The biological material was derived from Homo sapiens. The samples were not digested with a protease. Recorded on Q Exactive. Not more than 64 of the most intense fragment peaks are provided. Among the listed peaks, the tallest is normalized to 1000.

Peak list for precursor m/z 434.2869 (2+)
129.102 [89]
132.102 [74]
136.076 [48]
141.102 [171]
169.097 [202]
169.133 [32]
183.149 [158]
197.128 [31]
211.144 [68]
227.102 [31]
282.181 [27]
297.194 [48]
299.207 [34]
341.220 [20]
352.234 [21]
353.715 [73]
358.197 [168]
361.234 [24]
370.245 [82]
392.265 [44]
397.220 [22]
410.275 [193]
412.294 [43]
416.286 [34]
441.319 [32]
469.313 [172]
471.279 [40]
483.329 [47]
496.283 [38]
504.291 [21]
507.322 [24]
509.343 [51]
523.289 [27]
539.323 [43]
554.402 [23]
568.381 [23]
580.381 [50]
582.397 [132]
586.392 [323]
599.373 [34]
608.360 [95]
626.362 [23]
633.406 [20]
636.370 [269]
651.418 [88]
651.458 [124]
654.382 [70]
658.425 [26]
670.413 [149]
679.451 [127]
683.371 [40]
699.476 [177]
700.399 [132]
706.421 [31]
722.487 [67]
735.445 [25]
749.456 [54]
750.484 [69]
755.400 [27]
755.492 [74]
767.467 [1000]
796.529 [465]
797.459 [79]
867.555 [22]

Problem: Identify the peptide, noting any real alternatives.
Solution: APIGLKAVV
Chance of being right: 0.99
Other contenders: none close

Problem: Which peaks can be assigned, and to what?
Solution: 796.529 = y8 | 586.392 = y6 | 169.097 = b2 | 699.476 = y7 | 141.102 = a2 | 651.418 = b7 | 370.245 = int GLKA | 750.484 = b8 | 722.487 = a8 | 509.343 = int PIGLK | 580.381 = b6 | 412.294 = int IGLK | 299.207 = int GLK | 416.286 = y4 | 282.181 = b3 | 633.406 = b7-H2O

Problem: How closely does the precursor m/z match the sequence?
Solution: Calculation gives m/z 434.2867, hence an error of +0.4 ppm.